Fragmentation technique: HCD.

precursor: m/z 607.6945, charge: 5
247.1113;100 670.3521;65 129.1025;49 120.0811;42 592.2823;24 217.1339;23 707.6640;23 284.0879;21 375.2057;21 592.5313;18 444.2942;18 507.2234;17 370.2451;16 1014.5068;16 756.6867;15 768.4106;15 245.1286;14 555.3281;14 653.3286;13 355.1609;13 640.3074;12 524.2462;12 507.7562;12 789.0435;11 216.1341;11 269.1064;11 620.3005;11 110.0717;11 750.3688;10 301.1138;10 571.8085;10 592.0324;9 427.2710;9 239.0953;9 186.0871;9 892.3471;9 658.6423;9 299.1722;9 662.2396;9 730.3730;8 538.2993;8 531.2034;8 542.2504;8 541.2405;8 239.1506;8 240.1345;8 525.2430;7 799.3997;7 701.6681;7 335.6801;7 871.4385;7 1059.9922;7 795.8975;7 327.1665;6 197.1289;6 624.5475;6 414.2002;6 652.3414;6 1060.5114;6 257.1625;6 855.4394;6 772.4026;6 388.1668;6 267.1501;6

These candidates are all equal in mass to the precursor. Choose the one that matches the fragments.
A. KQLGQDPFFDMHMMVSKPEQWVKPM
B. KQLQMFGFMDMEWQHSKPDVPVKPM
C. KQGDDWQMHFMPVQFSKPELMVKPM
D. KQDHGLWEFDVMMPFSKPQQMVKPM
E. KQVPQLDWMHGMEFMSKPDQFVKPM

Option A. Per candidate, the matched b and y ions number 18 for A, 4 for B, 3 for C, 3 for D and 3 for E.

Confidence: 0.99
Peaks accounted for:
110.0717 → imm(H)
120.0811 → b2-H2O^2
186.0871 → int GQ
216.1341 → int SK
217.1339 → int PF-CO
239.1506 → b2-H2O
240.1345 → b2-NH3
245.1286 → int PF
247.1113 → y2
257.1625 → b2
269.1064 → int MH
299.1722 → int QLG
301.1138 → int GQD
327.1665 → b6-NH3^2
335.6801 → b6^2
355.1609 → int PEQ
370.2451 → b3
375.2057 → y3
414.2002 → int LGQD
427.2710 → b4
507.2234 → int DPFF
507.7562 → y8^2
531.2034 → int FDMH
538.2993 → b5-NH3
541.2405 → int PEQW
555.3281 → b5
571.8085 → y9^2
620.3005 → y15^3
640.3074 → int PEQWV
652.3414 → b6-H2O
653.3286 → b6-NH3
658.6423 → y16^3
670.3521 → b6
707.6640 → y17^3
730.3730 → y12^2
756.6867 → y18^3
789.0435 → y19^3
795.8975 → y13^2
1014.5068 → y8